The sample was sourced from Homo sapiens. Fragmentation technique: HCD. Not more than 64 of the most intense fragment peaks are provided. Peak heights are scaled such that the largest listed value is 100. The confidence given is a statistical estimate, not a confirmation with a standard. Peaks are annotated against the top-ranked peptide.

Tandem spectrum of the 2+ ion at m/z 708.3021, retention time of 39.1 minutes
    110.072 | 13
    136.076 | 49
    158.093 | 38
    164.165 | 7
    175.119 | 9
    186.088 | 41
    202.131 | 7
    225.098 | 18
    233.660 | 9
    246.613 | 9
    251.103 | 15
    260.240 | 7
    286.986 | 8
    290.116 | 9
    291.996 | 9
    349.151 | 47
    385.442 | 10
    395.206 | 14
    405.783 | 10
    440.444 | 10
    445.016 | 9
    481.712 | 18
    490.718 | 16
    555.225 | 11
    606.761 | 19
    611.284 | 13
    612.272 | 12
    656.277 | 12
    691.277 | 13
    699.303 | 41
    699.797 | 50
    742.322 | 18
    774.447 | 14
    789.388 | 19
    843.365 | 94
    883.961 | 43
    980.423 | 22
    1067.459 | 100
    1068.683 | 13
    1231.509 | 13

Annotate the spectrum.
175.119 = y1 +R; 395.206 = y3 +YG; 611.284 = y5 +SE; 742.322 = y6 +M; 843.365 = y7 +T; 980.423 = y8 +H; 490.718 = y8++; 1067.459 = y9 +S; 186.088 = b2 +NA; 349.151 = b3 +Y; 481.712 = y8-H2O++; 606.761 = y10-H2O++; 555.225 = b5-H2O; 656.277 = b6-H2O; 158.093 = a2; 699.303 = prec-H2O++; 699.797 = prec-NH3++; 225.098 = SH internal; 251.103 = YS internal; 110.072 = Imm-H; 136.076 = Imm-Y

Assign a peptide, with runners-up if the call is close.
NAYSHTMSEYGR
ID confidence: near certain

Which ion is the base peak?
mz=1067.459; ion=y9; description=the last 9 residues (SHTMSEYGR), charge 1+

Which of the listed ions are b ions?
b2 and b3.

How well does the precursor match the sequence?
Error -2.8 ppm vs. calculated m/z 708.3041.

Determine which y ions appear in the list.
y1, y3, y5, y6, y7, y8 and y9.